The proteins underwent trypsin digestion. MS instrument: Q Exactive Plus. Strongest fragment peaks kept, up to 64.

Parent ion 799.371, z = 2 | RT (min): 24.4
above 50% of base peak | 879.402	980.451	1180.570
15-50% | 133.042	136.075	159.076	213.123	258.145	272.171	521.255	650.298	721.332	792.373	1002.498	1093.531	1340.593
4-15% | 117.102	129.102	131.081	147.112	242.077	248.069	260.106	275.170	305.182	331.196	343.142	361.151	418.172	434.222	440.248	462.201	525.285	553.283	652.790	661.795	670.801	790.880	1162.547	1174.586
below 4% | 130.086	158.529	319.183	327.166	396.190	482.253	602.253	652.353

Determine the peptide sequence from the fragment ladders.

Neutral mass 1596.727 Da (precursor m/z 799.371, 2+).

y series, read from the C-terminus, beginning at water plus a proton (19.018):
y1 147.112: +128.094 = K
y3 305.182: +158.070 = a gap that may be A + S, or G + T (this step gives no order)
y4 434.222: +129.040 = E
y5 521.255: +87.033 = S
y6 650.298: +129.043 = E
y7 721.332: +71.034 = A
y8 792.373: +71.041 = A
y9 879.402: +87.029 = S
y10 980.451: +101.049 = T
y11 1093.531: +113.080 = L/I
y12 1180.570: +87.039 = S
y13 1340.593: +160.023 = C(+57.02)
What is left from the last y ion to MH+: 257.14 = a gap that may be E + K, or R + T (this step gives no order)

The b ions, taken from the N-terminus, build up from a proton (1.007):
b2 159.076: +158.069 = a gap that may be A + S, or G + T (this step gives no order)
b3 258.145: +99.069 = V
b4 418.172: +160.027 = C(+57.02)

Combined: [158.069]VC[Carbamidomethyl]SLTSAAESE[158.070]K. These steps give only the mass of each gap. Any L could be I.

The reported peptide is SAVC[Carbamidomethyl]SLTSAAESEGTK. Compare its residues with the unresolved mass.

158.069: SA, 158.069 by calculation
158.070: GT, 158.069 by calculation
The whole peptide comes to 1596.730 Da, against 1596.727 measured.

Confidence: firm
Identified fragments: 129.102 -> y1-H2O, 130.086 -> y1-NH3, 131.081 -> a2, 133.042 -> imm. C(cam), 147.112 -> y1, 159.076 -> b2, 248.069 -> internal C[Carbamidomethyl]S, 258.145 -> b3, 260.106 -> internal VC[Carbamidomethyl], 305.182 -> y3, 343.142 -> internal C[Carbamidomethyl]SL-H2O, 361.151 -> internal C[Carbamidomethyl]SL, 418.172 -> b4, 434.222 -> y4, 462.201 -> internal C[Carbamidomethyl]SLT, 521.255 -> y5, 650.298 -> y6, 661.795 -> y13-H2O++, 670.801 -> y13++, 721.332 -> y7, 792.373 -> y8, 879.402 -> y9, 980.451 -> y10, 1093.531 -> y11, 1162.547 -> y12-H2O, 1180.570 -> y12, 1340.593 -> y13